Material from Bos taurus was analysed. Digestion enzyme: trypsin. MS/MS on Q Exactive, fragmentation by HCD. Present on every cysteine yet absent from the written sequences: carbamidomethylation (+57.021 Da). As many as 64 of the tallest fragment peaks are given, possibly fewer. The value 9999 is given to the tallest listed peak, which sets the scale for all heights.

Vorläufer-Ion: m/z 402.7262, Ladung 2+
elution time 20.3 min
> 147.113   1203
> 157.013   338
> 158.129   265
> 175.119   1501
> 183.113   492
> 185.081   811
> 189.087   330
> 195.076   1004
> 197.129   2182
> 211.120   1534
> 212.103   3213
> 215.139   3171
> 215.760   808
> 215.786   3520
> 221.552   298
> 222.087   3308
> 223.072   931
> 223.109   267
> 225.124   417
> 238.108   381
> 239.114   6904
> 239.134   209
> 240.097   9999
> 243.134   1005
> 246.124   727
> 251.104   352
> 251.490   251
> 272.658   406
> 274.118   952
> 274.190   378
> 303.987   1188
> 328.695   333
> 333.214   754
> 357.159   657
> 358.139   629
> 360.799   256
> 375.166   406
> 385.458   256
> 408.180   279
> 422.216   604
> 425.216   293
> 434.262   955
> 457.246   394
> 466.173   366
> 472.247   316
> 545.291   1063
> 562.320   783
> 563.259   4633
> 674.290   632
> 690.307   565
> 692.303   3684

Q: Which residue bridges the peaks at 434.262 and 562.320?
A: Here the gap is 128.058, a match for glutamine (Q) with its residue mass of 128.059.

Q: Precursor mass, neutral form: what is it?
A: 803.438 Da, i.e. (m/z − 1.00728) × 2.

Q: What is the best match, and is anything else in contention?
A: EIQTSVK (0.95)

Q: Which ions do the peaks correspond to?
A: {"147.113": "y1", "333.214": "y3", "434.262": "y4", "562.320": "y5", "243.134": "b2", "545.291": "y5-NH3", "272.658": "y5-H2O(2+)", "225.124": "b2-H2O", "215.139": "a2"}

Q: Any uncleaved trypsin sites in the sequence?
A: None were missed.